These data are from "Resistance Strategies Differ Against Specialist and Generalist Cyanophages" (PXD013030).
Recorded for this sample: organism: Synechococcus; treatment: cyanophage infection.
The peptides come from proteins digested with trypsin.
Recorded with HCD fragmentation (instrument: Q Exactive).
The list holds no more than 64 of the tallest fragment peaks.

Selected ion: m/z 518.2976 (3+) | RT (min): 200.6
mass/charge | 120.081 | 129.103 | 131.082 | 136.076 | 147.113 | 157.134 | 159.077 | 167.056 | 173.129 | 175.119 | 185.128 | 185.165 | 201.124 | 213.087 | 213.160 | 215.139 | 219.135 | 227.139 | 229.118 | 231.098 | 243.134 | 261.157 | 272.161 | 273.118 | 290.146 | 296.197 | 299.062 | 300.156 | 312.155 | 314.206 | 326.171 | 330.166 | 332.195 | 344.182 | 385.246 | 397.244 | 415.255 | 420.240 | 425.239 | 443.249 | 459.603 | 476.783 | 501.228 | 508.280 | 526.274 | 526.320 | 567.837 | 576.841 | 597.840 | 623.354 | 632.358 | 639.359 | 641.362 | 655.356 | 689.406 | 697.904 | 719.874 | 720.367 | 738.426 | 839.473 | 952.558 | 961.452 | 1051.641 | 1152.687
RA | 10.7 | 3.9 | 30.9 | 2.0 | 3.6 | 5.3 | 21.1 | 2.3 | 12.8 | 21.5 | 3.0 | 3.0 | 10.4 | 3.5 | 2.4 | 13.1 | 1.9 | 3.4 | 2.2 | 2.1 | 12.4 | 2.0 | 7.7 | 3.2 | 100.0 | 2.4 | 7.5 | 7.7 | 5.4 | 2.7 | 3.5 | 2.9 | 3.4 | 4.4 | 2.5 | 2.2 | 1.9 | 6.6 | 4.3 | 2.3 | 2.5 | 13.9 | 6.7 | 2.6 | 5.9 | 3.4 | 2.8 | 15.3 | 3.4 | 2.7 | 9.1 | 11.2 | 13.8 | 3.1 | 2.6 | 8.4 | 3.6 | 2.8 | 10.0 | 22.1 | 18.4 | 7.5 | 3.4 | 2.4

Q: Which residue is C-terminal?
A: Lysine, written K.

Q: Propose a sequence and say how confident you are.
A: SALETVLTVLH(cam)AGGK
Certainty: probable
Could also be: -

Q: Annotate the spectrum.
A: y1-H2O = 129.10 | y3^2 = 131.08 | y1 = 147.11 | AL-CO internal = 157.13 | b2 = 159.08 | TV-CO internal = 173.13 | AL internal = 185.13 | VL-CO internal = 185.17 | TV internal = 201.12 | ET-H2O internal = 213.09 | VL internal = 213.16 | LT internal = 215.14 | ET internal = 231.10 | LE internal = 243.13 | y3 = 261.16 | b3 = 272.16 | TVL-H2O internal = 296.20 | ETV-H2O internal = 312.16 | TVL internal = 314.21 | LET-H2O internal = 326.17 | ETV internal = 330.17 | y4 = 332.20 | LET internal = 344.18 | TVLT internal = 415.26 | y8^2 = 420.24 | LETV internal = 443.25 | y9^2 = 476.78 | y5 = 526.27 | y10^2 = 526.32 | y11-H2O^2 = 567.84 | y11^2 = 576.84 | y12-H2O^2 = 632.36 | y6 = 639.36 | y12^2 = 641.36 | y13^2 = 697.90 | y7 = 738.43 | y8 = 839.47 | y9 = 952.56